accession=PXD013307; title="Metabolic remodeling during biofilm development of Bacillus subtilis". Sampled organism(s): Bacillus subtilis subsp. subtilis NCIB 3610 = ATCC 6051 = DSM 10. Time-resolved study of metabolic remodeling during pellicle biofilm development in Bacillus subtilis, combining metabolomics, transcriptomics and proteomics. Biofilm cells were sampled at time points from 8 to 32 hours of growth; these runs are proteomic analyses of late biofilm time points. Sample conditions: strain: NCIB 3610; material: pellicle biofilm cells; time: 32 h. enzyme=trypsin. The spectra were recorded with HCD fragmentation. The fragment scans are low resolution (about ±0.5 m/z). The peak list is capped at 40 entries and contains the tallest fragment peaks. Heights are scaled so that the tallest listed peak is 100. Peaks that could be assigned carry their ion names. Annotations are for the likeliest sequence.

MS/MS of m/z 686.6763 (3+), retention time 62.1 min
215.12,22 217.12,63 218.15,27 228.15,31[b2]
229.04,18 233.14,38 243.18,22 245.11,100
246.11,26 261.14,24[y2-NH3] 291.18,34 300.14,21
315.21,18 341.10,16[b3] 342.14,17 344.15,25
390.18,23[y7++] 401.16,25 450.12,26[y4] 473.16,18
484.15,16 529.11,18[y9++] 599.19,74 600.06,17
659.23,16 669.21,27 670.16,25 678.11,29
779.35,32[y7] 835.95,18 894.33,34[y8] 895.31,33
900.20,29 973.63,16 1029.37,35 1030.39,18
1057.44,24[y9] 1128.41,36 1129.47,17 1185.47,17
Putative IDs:
1. LNLVDELGFYDDTITAMK - 0.90
Precursor mass error: +2.1 ppm
Explained intensity: 20%
Bonds covered: 6 of 17
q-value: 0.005
Protein's organism: Bacillus subtilis
Neutral mass: 2057.007 Da
Order not fixed by the main ion series: L1-N2, V4-F9, D12-I14, T15-K18